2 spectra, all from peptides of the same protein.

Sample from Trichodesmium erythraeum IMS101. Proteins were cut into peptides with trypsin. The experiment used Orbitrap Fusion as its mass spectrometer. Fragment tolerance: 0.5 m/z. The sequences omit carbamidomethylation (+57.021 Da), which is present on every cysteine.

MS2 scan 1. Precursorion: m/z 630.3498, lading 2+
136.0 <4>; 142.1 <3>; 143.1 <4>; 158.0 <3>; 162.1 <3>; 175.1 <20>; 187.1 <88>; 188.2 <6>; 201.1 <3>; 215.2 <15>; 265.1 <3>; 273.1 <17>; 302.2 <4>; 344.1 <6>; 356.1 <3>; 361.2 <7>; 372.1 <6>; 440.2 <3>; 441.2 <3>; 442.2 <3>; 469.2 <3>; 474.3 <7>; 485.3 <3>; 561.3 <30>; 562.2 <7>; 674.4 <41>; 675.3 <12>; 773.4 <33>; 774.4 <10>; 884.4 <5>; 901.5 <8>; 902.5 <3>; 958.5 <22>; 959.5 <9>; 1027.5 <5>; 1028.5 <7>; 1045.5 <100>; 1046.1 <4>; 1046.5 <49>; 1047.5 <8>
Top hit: TISGQVISLADR
Match probability: 99%
Matched peaks: y10 at 1045.5; a2 at 187.1; y6 at 674.4; y7 at 773.4; y5 at 561.3; y9 at 958.5; y1 at 175.1; y2-NH3 at 273.1; b2 at 215.2; y6 iso1 at 675.3; y7 iso1 at 774.4; y9 iso1 at 959.5; y8 at 901.5; y10-NH3 at 1028.5; y3 at 361.2; y4 at 474.3; y5 iso1 at 562.2; y3-NH3 at 344.1; y8-NH3 at 884.4; y10-H2O at 1027.5; b3 at 302.2; y8-H2O++ at 442.2; y8 iso1 at 902.5; y1-NH3 at 158.0; b5-H2O at 469.2

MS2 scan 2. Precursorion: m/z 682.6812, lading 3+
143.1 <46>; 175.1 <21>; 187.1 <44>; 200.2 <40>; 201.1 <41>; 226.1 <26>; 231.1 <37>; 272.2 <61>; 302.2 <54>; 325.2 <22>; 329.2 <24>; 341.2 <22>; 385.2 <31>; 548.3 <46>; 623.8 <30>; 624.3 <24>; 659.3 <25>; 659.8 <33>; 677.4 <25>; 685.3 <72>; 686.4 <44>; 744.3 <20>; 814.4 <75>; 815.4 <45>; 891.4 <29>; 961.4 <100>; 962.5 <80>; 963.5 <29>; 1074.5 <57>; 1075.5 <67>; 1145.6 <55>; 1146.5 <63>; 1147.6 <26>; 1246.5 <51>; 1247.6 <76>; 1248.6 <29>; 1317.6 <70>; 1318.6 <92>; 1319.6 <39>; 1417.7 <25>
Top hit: AAGETEAVATAIFEHYLPR
Match probability: 99%
Matched peaks: y7 at 961.4; y6 at 814.4; y5 at 685.3; y11 at 1317.6; y2 at 272.2; y8 at 1074.5; y9 at 1145.6; y10 at 1246.5; y4 at 548.3; b2 at 143.1; y6 iso1 at 815.4; b3 at 200.2; y11++ at 659.8; y3 at 385.2; y10++ at 623.8; b4 at 329.2; y1 at 175.1; y13++ at 744.3

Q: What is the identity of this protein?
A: Glycine--tRNA ligase beta subunit (glyS, Q10WA6).

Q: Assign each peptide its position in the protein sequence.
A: AAGETEAVATAIFEHYLPR (428-446), TISGQVISLADR (455-466).

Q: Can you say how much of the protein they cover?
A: They cover 4% of the protein, 31 of its 719 residues.